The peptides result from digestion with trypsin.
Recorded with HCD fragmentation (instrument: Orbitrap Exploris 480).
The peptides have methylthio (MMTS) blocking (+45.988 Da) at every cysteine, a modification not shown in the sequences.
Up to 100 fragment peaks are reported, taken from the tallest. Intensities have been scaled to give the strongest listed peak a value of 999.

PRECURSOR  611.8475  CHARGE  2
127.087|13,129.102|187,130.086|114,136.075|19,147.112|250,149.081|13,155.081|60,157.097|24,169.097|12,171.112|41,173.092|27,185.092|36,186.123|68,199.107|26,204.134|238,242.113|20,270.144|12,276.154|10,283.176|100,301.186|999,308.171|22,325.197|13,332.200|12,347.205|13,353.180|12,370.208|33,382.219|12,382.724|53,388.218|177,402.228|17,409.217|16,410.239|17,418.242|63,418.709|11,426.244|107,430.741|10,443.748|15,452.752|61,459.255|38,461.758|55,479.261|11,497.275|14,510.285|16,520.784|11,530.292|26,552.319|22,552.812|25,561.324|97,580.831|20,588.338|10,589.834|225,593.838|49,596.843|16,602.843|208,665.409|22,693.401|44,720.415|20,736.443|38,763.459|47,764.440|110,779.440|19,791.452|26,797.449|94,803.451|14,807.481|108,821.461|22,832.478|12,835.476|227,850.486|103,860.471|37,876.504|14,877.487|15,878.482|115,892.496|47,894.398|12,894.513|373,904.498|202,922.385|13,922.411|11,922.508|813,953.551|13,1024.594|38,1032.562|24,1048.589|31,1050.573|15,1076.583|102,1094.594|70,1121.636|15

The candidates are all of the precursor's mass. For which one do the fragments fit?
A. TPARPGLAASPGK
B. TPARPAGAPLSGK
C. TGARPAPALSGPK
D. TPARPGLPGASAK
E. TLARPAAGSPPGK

Option A: TPARPGLAASPGK. Matched b and y ions stand at 24 for A, 12 for B, 10 for C, 13 for D and 9 for E.

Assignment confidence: confident, 99%
Peak labels:
ion	m/z
y3	301.19
b10	922.51
a10	894.51
y1	147.11
y2	204.13
b9	835.48
p-H2O++	602.84
b10-H2O	904.50
y1-H2O	129.10
y4	388.22
y1-NH3	130.09
b8	764.44
a9	807.48
b4	426.24
b12	1076.58
y3-H2O	283.18
y12++	561.32
y9	797.45
y2-H2O	186.12
b9++	418.24
b10-H2O++	452.75
internal-PG	155.08
b10++	461.76
b8++	382.72
b7	693.40
a2	171.11
y11	1024.59
a8	736.44
y5	459.26
internal-SP	185.09
y4-H2O	370.21
a12	1048.59
y6	530.29
b2	199.11
y12-NH3++	552.81
internal-SP-CO	157.10
a7	665.41
y12-H2O++	552.32
internal-SPG	242.11
y9-H2O	779.44
internal-PGLAA	410.24
b11++	510.29
b4-NH3	409.22
y12	1121.64
internal-PGLAAS	497.28
y10	953.55
internal-PG-CO	127.09
internal-PAR	325.20
b7++	347.21
b3	270.14
internal-ARPG	382.22
internal-PA	169.10